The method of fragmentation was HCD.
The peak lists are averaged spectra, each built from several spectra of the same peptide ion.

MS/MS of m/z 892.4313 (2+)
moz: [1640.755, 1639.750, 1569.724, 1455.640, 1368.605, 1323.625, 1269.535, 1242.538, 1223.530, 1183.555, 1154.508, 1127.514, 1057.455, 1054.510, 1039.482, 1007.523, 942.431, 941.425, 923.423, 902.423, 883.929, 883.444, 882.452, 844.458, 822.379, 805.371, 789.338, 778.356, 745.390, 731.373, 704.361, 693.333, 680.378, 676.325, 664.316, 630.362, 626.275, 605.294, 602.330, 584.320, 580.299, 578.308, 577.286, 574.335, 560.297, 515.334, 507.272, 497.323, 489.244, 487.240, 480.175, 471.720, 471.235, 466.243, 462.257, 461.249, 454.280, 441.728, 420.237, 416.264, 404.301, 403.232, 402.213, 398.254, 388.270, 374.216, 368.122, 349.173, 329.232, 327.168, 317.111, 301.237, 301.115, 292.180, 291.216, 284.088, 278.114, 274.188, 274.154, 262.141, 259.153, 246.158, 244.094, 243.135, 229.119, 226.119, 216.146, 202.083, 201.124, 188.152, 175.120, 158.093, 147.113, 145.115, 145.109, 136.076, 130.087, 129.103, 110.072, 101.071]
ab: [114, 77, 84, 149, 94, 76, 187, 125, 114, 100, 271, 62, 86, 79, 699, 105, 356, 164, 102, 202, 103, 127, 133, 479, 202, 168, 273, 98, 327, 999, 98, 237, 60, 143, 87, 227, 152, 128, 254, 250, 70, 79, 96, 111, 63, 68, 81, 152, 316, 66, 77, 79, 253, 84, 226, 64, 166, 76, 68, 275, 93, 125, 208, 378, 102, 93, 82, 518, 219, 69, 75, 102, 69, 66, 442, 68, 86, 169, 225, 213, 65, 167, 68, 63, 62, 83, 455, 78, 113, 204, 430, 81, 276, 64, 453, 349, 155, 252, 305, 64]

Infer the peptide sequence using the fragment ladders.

Neutral precursor mass: 1782.848 Da, from m/z 892.4313 at charge 2+.

In the y series, reading runs from the C-terminus and begins at water plus a proton (19.018):
y1 175.120: +156.102 = R
y3 466.243: +291.123 = tentatively Q + Y, order unknown
y ion 626.275: +160.032 = tentatively C + G, order unknown
y ion 789.338: +163.063 = Y
y ion 902.423: +113.085 = L/I
y ion 1039.482: +137.059 = H
y ion 1154.508: +115.026 = D
y ion 1269.535: +115.027 = D
y ion 1368.605: +99.070 = V
y ion 1455.640: +87.035 = S
Intact peptide (MH+) less the final y ion: 328.22 = tentatively A + L/I, after taking off the terminal +144.10, order unknown

The b-ion series, read from the N-terminus, with a start of 1.007 (one proton):
b1 216.146: +215.139 = A with the terminal +144.10
b2 329.232: +113.086 = L/I
b3 416.264: +87.032 = S
b4 515.334: +99.070 = V
b5 630.362: +115.028 = D
b6 745.390: +115.028 = D
b7 882.452: +137.062 = H

That gives (+144.10)-ALSVDDHLY[gap 160.032][gap 291.123]R; these steps do not settle the rest. L is written for L/I.

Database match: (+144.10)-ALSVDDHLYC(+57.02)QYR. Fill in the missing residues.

160.032 = C(+57.02) (calculated 160.031)
291.123 = QY (calculated 291.122)
Its calculated mass is 1782.848 Da, and the precursor gives 1782.848.

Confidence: confident
Matched peaks: 1039.482 -> y7; 216.146 -> b1; 145.109 -> tag ion; 175.120 -> y1; 398.254 -> b3-H2O; 136.076 -> immonium Y; 745.390 -> b6; 110.072 -> immonium H; 416.264 -> b3; 789.338 -> y5; 1154.508 -> y8; 630.362 -> b5; 329.232 -> b2; 188.152 -> a1; 902.423 -> y6; 1269.535 -> y9; 805.371 -> b12^2; 497.323 -> b4-H2O; 626.275 -> y4; 1455.640 -> y11; 882.452 -> b7; 883.444 -> b7 iso1; 883.929 -> precursor-NH3^2; 301.237 -> a2; 388.270 -> a3; 1368.605 -> y10; 466.243 -> y3; 368.122 -> int DDH; 158.093 -> y1-NH3; 441.728 -> b7^2; 515.334 -> b4; 101.071 -> immonium Q